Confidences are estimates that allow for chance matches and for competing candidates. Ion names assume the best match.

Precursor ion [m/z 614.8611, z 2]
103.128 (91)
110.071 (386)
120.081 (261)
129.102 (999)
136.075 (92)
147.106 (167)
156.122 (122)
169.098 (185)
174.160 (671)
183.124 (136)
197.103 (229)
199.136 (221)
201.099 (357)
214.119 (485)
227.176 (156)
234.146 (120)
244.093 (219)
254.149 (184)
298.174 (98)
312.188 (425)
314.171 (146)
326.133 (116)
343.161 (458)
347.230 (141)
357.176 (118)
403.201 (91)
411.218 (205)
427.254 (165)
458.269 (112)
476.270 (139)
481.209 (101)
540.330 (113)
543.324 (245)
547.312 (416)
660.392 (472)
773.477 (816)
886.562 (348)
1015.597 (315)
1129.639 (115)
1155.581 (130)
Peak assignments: 234.146 [y2], 347.230 [y3], 476.270 [y4], 547.312 [y5], 660.392 [y6], 773.477 [y7], 886.562 [y8], 1015.597 [y9], 1129.639 [y10], 214.119 [b2], 343.161 [b3], 129.102 [y1-H2O], 458.269 [y4-H2O], 326.133 [b3-NH3], 314.171 [internal IAE], 357.176 [internal NEI], 427.254 [internal LIAE]
Top candidate: VNEILIAELSK
Chance of being right: 0.99
Elemental formula: C55H97N13O18
Calculated mass: 1227.7075 Da
Mass error: +0.2 ppm
Share of listed intensity explained: 53%
Bond coverage: 9 of 10
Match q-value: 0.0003
Stretches of unproven order: S10-K11

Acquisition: enzyme=trypsin.